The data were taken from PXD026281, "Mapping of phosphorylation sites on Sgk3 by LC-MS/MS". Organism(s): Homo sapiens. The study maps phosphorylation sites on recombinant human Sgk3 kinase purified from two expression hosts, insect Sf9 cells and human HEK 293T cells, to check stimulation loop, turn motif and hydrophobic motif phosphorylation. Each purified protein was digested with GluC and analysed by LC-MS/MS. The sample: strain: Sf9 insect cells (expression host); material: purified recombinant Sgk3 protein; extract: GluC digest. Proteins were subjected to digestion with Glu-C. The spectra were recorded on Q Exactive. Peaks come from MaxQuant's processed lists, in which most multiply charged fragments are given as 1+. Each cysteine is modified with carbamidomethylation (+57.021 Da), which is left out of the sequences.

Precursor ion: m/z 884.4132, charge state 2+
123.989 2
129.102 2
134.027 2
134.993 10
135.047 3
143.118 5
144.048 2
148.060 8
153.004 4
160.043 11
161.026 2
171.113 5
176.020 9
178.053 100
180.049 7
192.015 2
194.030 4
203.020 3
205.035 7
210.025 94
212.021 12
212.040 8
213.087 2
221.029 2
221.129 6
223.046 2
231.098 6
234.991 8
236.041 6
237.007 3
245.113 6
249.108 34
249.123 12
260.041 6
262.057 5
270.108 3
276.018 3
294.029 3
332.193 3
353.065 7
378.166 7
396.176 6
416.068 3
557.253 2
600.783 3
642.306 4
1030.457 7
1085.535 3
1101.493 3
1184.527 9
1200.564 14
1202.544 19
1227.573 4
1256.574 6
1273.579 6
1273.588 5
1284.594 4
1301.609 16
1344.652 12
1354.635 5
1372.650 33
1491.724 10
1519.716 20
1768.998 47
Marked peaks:
- a2, 143.118
- y1, 148.060
- b2, 171.113
- y2-H2O, 231.098
- y2, 249.108
- internal-GPD, 270.108
- y3-H2O, 378.166
- y3, 396.176
- b11++, 600.783
- b12-H2O++, 642.306
- b10, 1085.535
- b11, 1200.564
- b12-NH3, 1284.594
- b12, 1301.609
- a13, 1344.652
- b13-H2O, 1354.635
- b13, 1372.650
- a14, 1491.724
- b14, 1519.716
Candidate sequences:
* VAGPDDIRNFDTAFTE	very likely
Mods: none
Elemental formula: C77H114N20O28
Theoretical neutral mass: 1766.8111 Da
Explained intensity: 30%
Cleavages seen: 7 of 15
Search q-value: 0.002
Neutral mass: 1766.812 Da
Termini: one end was not made by the enzyme
Residues whose order the peaks leave open: V1-A2, G3-F10